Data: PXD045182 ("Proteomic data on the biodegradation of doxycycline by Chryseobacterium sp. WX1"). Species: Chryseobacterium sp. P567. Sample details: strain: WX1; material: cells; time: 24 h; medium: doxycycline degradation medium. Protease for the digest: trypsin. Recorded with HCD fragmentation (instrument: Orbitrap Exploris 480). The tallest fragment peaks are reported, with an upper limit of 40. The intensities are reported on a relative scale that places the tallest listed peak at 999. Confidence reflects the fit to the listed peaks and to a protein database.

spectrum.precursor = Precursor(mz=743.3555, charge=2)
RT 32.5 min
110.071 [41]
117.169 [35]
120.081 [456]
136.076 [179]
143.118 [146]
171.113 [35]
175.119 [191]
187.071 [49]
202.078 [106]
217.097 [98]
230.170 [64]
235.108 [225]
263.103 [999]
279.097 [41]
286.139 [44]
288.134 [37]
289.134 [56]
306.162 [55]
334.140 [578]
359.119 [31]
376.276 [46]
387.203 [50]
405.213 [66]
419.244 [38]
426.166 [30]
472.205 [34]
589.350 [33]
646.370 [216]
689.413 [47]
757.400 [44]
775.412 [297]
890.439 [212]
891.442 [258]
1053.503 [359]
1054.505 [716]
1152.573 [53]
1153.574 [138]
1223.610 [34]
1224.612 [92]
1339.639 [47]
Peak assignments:
175.12: y1
306.16: y2
419.24: y3
589.35: y5
646.37: y6
775.41: y7
890.44: y8
1053.50: y9
1152.57: y10
1223.61: y11
263.10: b2
334.14: b3
289.13: y2-NH3
757.40: y7-H2O
235.11: a2
143.12: internal-AV-CO
171.11: internal-AV
187.07: internal-DA
279.10: internal-YD
286.14: internal-DAV
359.12: internal-DEGG
120.08: immonium F
136.08: immonium Y
Top hit: FDAVYDEGGLIMR 0.99
Modified residues: none | Molecular formula: C66H100N16O21S | Monoisotopic mass: 1484.6970 Da | Cleavages seen: 10 of 12 | Order not fixed by the main ion series: F1-D2, G9-L10